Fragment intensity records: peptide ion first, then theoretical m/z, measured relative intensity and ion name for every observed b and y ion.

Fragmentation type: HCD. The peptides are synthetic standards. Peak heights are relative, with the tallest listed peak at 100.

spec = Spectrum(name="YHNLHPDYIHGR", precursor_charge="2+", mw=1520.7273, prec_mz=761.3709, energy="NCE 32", peak_mz=[232.140, 301.130, 415.172, 497.746, 528.257, 611.310, 645.347, 665.315, 679.839, 760.374, 857.426, 877.395, 994.485, 1107.569, 1221.612], I=[5, 44, 33, 7, 17, 11, 24, 12, 13, 7, 100, 5, 33, 16, 19], label=["y(2)", "b(2)", "b(3)", "y(8)++", "b(4)", "y(10)++", "y(5)", "b(5)", "y(11)++", "y(6)", "y(7)", "b(7)", "y(8)", "y(9)", "y(10)"])

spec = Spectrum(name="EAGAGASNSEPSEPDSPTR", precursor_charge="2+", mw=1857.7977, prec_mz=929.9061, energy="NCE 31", peak_mz=[175.119, 201.087, 258.108, 329.146, 373.219, 386.167, 457.204, 460.251, 493.233, 672.331, 745.311, 801.374, 874.354, 888.406, 985.458, 1114.501, 1201.533, 1315.576, 1402.608, 1473.645, 1530.667], I=[4, 3, 7, 4, 12, 4, 6, 36, 2, 57, 2, 4, 5, 5, 100, 12, 16, 11, 29, 5, 8], label=["y(1)", "b(2)", "b(3)", "b(4)", "y(3)", "b(5)", "b(6)", "y(4)", "y(9)++", "y(6)", "b(9)", "y(7)", "b(10)", "y(8)", "y(9)", "y(10)", "y(11)", "y(12)", "y(13)", "y(14)", "y(15)"])

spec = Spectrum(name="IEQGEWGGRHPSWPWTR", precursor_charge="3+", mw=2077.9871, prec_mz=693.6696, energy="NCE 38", peak_mz=[175.119, 243.134, 276.167, 371.193, 428.214, 462.246, 465.235, 559.299, 640.326, 668.837, 745.378, 761.876, 826.397, 832.410, 854.908, 918.938, 929.463, 983.459, 1013.480, 1066.522, 1150.539], I=[88, 51, 6, 8, 6, 6, 5, 100, 6, 48, 31, 90, 28, 33, 92, 70, 84, 61, 6, 37, 6], label=["y(1)", "b(2)", "y(2)", "b(3)", "b(4)", "y(3)", "y(7)++", "y(4)", "y(10)++", "y(11)++", "y(5)", "y(12)++", "y(13)++", "y(6)", "y(14)++", "y(15)++", "y(7)", "y(16)++", "b(9)", "y(8)", "b(10)"])

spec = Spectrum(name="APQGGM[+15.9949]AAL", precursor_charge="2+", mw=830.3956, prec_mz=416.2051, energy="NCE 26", peak_mz=[132.102, 203.139, 354.177, 411.199, 558.234, 629.271, 700.308], I=[52, 11, 2, 6, 44, 100, 28], label=["y(1)", "y(2)", "b(4)", "b(5)", "b(6)", "b(7)", "b(8)"])

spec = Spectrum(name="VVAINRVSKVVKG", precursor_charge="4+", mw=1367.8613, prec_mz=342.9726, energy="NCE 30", peak_mz=[199.144, 201.639, 204.134, 265.687, 270.181, 303.203, 309.203, 367.236, 390.915, 402.271, 436.787, 484.306, 493.809, 530.366, 550.351, 585.870, 617.398, 716.466, 967.605], I=[22, 3, 100, 2, 3, 33, 2, 11, 23, 14, 4, 12, 75, 6, 71, 60, 5, 3, 23], label=["b(2)", "y(4)++", "y(2)", "y(5)++", "b(3)", "y(3)", "y(6)++", "y(10)+++", "y(11)+++", "y(4)", "y(8)++", "b(9)++", "y(9)++", "y(5)", "y(10)++", "y(11)++", "y(6)", "y(7)", "b(9)"])

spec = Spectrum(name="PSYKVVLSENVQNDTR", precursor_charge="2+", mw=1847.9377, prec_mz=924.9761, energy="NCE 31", peak_mz=[175.119, 185.092, 276.167, 348.155, 476.250, 505.237, 575.319, 633.295, 674.387, 732.363, 751.402, 787.471, 832.934, 846.406, 874.503, 876.450, 975.449, 1003.546, 1062.481, 1117.589, 1175.565, 1216.657, 1274.634, 1344.716, 1373.702, 1458.759, 1501.797, 1664.860], I=[9, 14, 41, 17, 38, 6, 39, 10, 31, 5, 10, 16, 6, 17, 4, 4, 19, 2, 75, 2, 81, 3, 100, 2, 62, 2, 13, 2], label=["y(1)", "b(2)", "y(2)", "b(3)", "b(4)", "y(4)", "b(5)", "y(5)", "b(6)", "y(6)", "y(13)++", "b(7)", "y(14)++", "y(7)", "b(8)", "y(15)++", "y(8)", "b(9)", "y(9)", "b(10)", "y(10)", "b(11)", "y(11)", "b(12)", "y(12)", "b(13)", "y(13)", "y(14)"])

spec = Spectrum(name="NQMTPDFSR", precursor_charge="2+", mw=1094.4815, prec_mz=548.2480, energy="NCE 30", peak_mz=[175.119, 243.109, 262.151, 311.153, 374.149, 409.219, 475.197, 524.246, 621.299, 722.347, 853.387], I=[6, 53, 4, 9, 15, 23, 4, 5, 100, 63, 97], label=["y(1)", "b(2)", "y(2)", "y(5)++", "b(3)", "y(3)", "b(4)", "y(4)", "y(5)", "y(6)", "y(7)"])

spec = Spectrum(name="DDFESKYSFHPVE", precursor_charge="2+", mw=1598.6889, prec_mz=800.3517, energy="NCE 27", peak_mz=[148.060, 231.061, 247.129, 344.182, 378.130, 481.241, 507.172, 547.269, 594.204, 611.791, 628.309, 628.765, 677.291, 685.325, 715.341, 726.825, 742.838, 878.404, 885.362, 972.395, 1006.499, 1093.531, 1119.463, 1222.574, 1256.522], I=[2, 6, 7, 100, 15, 11, 11, 6, 7, 7, 3, 27, 10, 27, 12, 29, 10, 21, 7, 4, 9, 18, 8, 5, 39], label=["y(1)", "b(2)", "y(2)", "y(3)", "b(3)", "y(4)", "b(4)", "y(9)++", "b(5)", "y(10)++", "y(5)", "b(10)++", "b(11)++", "y(11)++", "y(6)", "b(12)++", "y(12)++", "y(7)", "b(7)", "b(8)", "y(8)", "y(9)", "b(9)", "y(10)", "b(10)"])

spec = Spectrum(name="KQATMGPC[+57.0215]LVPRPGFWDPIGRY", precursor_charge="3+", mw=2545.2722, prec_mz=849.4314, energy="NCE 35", peak_mz=[182.081, 257.161, 328.198, 338.182, 395.204, 429.246, 508.288, 527.261, 560.286, 605.341, 617.308, 670.352, 720.367, 730.875, 780.410, 836.952, 916.967, 965.493, 971.477, 987.475, 994.004, 1059.524, 1110.048, 1110.537, 1145.567, 1207.589, 1209.596], I=[4, 5, 6, 3, 2, 2, 1, 1, 2, 100, 2, 1, 1, 5, 4, 2, 1, 8, 3, 1, 15, 8, 9, 9, 17, 2, 7], label=["y(1)", "b(2)", "b(3)", "y(2)", "y(3)", "b(4)", "y(4)", "y(8)++", "b(5)", "y(5)", "b(6)", "b(12)++", "y(6)", "y(12)++", "y(13)++", "y(14)++", "y(15)++", "y(16)++", "b(17)++", "b(9)", "y(17)++", "y(18)++", "y(19)++", "y(9)", "y(20)++", "y(10)", "y(21)++"])

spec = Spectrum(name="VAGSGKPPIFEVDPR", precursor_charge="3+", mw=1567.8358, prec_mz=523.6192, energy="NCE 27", peak_mz=[171.113, 175.119, 228.134, 272.172, 315.166, 347.698, 372.188, 381.693, 387.199, 404.240, 477.774, 486.267, 500.283, 535.287, 542.295, 591.830, 597.336, 599.335, 615.310, 627.846, 649.343, 671.362, 694.388, 699.872, 735.391, 762.378, 807.472, 875.462, 954.541, 972.515, 1069.568, 1083.583], I=[27, 2, 3, 100, 1, 3, 1, 1, 1, 1, 1, 3, 2, 7, 2, 1, 1, 1, 4, 1, 1, 2, 1, 34, 23, 6, 5, 1, 1, 2, 18, 1], label=["b(2)", "y(1)", "b(3)", "y(2)", "b(4)", "b(8)++", "b(5)", "y(6)++", "y(3)", "b(9)++", "b(10)++", "y(4)", "b(6)", "y(9)++", "b(11)++", "b(12)++", "b(7)", "y(10)++", "y(5)", "y(11)++", "b(13)++", "y(12)++", "b(8)", "y(13)++", "y(14)++", "y(6)", "b(9)", "y(7)", "b(10)", "y(8)", "y(9)", "b(11)"])

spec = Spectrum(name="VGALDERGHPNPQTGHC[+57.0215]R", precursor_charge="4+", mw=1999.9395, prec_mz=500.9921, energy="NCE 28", peak_mz=[157.097, 175.119, 228.134, 335.150, 356.166, 379.672, 428.198, 457.897, 468.238, 515.908, 529.230, 533.746, 554.250, 573.786, 591.945, 615.624, 630.278, 634.631, 686.342, 855.389, 935.469], I=[11, 3, 5, 2, 4, 2, 24, 2, 6, 9, 5, 19, 4, 5, 11, 23, 9, 100, 4, 21, 4], label=["b(2)", "y(1)", "b(3)", "y(2)", "y(9)+++", "y(6)++", "y(7)++", "b(13)+++", "b(9)++", "y(13)+++", "y(4)", "y(9)++", "y(14)+++", "b(11)++", "y(15)+++", "y(16)+++", "y(5)", "y(17)+++", "b(13)++", "y(7)", "b(9)"])